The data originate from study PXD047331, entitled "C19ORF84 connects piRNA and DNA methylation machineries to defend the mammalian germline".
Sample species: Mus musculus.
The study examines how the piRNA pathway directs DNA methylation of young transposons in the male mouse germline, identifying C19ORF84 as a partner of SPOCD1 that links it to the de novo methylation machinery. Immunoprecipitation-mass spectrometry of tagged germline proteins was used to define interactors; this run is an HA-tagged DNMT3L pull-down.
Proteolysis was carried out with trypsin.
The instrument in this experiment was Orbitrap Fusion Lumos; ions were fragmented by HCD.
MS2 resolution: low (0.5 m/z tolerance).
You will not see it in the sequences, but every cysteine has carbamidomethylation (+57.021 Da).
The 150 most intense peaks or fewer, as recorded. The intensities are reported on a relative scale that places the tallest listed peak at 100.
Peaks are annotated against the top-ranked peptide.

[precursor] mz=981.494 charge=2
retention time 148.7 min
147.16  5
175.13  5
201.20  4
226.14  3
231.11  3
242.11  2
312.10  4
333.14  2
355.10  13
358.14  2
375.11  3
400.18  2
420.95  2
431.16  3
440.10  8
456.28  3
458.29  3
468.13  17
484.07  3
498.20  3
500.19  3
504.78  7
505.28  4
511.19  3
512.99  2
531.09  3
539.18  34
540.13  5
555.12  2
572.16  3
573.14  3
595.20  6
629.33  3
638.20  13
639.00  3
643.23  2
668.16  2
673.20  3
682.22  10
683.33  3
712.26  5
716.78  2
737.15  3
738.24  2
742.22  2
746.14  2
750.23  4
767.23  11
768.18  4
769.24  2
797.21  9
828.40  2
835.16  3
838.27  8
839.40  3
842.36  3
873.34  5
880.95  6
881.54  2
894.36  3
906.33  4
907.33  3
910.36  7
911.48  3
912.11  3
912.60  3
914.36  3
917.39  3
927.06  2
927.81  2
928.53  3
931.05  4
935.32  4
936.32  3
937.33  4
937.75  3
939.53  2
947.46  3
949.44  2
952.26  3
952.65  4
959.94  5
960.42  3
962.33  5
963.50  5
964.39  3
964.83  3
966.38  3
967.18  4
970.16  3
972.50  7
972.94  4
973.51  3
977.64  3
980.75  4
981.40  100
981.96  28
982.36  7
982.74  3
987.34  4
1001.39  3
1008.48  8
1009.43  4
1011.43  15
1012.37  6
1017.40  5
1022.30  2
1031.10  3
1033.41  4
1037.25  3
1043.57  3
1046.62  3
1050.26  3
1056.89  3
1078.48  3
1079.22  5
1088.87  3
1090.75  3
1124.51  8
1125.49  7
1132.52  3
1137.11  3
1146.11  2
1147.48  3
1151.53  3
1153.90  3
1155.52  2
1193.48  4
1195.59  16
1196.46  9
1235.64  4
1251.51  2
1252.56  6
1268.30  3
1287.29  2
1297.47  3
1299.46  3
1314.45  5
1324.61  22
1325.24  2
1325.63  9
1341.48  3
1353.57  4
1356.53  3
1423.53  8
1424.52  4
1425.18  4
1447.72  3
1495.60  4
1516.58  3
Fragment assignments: 175.13 (y1 +R) | 312.10 (y2 +H) | 498.20 (y3 +W) | 595.20 (y4 +P) | 682.22 (y5 +S) | 797.21 (y6 +D) | 910.36 (y7 +L) | 1011.43 (y8 +T) | 1124.51 (y9 +L) | 1195.59 (y10 +A) | 1324.61 (y11 +E) | 1423.53 (y12 +V) | 712.26 (y12²⁺) | 355.10 (b3 +[Gln->pyro-Glu]-QEN) | 468.13 (b4 +L) | 539.18 (b5 +A) | 638.20 (b6 +V) | 767.23 (b7 +E) | 838.27 (b8 +A) | 750.23 (b7-NH3) | 1147.48 (b11-H2O) | 440.10 (a4) | 511.19 (a5) | 972.50 (p-H2O²⁺) | 540.13 (b5 iso1) | 639.00 (b6 iso1) | 683.33 (y5 iso1) | 768.18 (b7 iso1) | 839.40 (b8 iso1) | 911.48 (y7 iso1) | 1012.37 (y8 iso1) | 1125.49 (y9 iso1) | 1196.46 (y10 iso1) | 1424.52 (y12 iso1)
Peptide candidates:
  [Gln->pyro-Glu]-QENLAVEALTLDSPWHR, probability 99%
PTMs: cyclisation to pyroglutamate on the N-terminus
Formula: C87H132N24O28
Theoretical neutral mass: 1960.9643 Da
Matched intensity: 36%
Bond coverage: 14 of 16
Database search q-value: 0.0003
Protein: Zinc finger protein 444 (Zfp444, Q3TDV8)
Residues: 11-27
Taxon: Mus musculus
Neutral mass: 1960.973 Da